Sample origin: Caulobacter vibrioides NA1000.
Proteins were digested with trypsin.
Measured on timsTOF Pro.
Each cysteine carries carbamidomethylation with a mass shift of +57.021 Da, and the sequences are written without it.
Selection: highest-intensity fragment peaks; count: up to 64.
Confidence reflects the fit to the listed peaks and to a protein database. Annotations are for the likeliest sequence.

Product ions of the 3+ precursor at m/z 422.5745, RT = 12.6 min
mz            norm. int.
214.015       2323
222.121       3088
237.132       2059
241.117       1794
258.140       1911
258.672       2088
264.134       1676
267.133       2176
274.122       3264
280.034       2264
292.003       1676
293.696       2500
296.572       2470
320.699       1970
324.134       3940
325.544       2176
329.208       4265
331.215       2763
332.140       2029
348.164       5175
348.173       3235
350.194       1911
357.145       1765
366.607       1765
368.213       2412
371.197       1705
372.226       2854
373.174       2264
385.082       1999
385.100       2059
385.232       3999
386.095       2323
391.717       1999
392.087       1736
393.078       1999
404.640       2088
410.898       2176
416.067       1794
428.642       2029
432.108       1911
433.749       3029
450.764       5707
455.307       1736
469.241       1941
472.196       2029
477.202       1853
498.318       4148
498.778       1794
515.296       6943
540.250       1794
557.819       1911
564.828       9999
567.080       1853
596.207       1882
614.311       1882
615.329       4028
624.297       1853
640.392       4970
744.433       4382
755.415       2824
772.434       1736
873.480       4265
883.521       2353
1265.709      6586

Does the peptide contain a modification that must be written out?
Nope.

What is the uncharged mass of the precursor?
The value is 1264.702 Da, the product of (m/z − 1.00728) and 3.

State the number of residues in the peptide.
It has 11 residues.

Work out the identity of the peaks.
mz,ion
564.83,y10++
515.30,y9++
450.76,y8++
348.16,b3-H2O
640.39,y6-NH3
329.21,y6++
498.32,y4-NH3
385.23,y3-NH3
755.42,y7-NH3
331.22,y2
293.70,y5++
883.52,y8-NH3
237.13,b2
320.70,y6-NH3++
772.43,y7

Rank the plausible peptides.
- HVEKDAALARR (confidence 99%)

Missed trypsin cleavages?
The number of missed sites is 2: after K4 and R10.

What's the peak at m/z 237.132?
The annotation at m/z 237.132 is b2, which stands for the first 2 residues (HV), charge 1+.